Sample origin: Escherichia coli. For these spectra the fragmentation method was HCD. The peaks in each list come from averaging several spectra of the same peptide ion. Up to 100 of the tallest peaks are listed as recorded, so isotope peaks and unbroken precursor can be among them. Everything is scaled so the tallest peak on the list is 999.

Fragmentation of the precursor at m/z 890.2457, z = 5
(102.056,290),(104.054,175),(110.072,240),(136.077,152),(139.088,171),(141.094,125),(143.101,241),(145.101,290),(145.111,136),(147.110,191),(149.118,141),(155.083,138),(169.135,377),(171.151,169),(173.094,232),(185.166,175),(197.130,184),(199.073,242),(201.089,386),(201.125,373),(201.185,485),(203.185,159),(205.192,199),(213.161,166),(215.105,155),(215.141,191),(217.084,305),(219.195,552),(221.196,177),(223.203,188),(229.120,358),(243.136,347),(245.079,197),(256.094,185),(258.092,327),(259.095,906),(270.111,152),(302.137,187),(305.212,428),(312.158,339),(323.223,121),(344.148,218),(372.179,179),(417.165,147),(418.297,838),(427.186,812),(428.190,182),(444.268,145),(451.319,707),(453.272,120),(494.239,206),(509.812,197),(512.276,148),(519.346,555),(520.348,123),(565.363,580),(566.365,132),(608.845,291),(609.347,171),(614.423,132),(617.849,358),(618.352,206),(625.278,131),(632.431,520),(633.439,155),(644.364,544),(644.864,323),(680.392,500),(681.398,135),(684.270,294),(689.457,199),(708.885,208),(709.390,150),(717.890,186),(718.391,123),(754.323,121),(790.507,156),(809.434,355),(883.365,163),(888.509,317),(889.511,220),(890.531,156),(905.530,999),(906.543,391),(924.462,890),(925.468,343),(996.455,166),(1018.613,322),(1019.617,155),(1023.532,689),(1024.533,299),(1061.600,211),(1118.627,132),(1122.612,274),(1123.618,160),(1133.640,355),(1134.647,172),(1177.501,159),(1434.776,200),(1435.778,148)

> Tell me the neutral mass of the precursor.
It comes to 4446.192 Da, via (m/z − 1.00728) × 5.

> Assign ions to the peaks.
ion	m/z
y1	451.319
y2	565.363
y3	680.392
y4	809.434
y5	924.462
y6	1023.532
y7	1122.612
b1	418.297
b2	519.346
b3	632.431
b4	689.457
b5	790.507
b6	905.530
b7	1018.613
b8	1133.640
b11	1434.776
b3-H2O	614.423
int(TAE)	302.137
int(PVD)	312.158
int(DID)	344.148
int(LEE)	372.179
int(DTAE)	417.165
int(PVDD)	427.186
int(PC(cam)PVDD)	684.270
immonium E	102.056
immonium M	104.054
immonium H	110.072
whole tag	305.212
int(PVDD)+i	428.190
b2+i	520.348
y2+i	566.365
b3+i	633.439
y3+i	681.398
b6+i	906.543
y5+i	925.468
b7+i	1019.617
y6+i	1024.533
y7+i	1123.618
b8+i	1134.647
b11+i	1435.778

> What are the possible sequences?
{"(itraq8)-LTIGTDIDTAEVLEEMGAEHVPC(cam)PVDDIVVDEDNK(itraq8)": "99%"}

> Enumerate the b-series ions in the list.
b1, b2, b3, b4, b5, b6, b7, b8 and b11.

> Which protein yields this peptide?
Glyoxalase ElbB (elbB, P0ABU5), residues 151 to 185.

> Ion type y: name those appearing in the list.
y1, y2, y3, y4, y5, y6 and y7.

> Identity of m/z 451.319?
m/z 451.319 = y1; the last residue (K), charge 1+.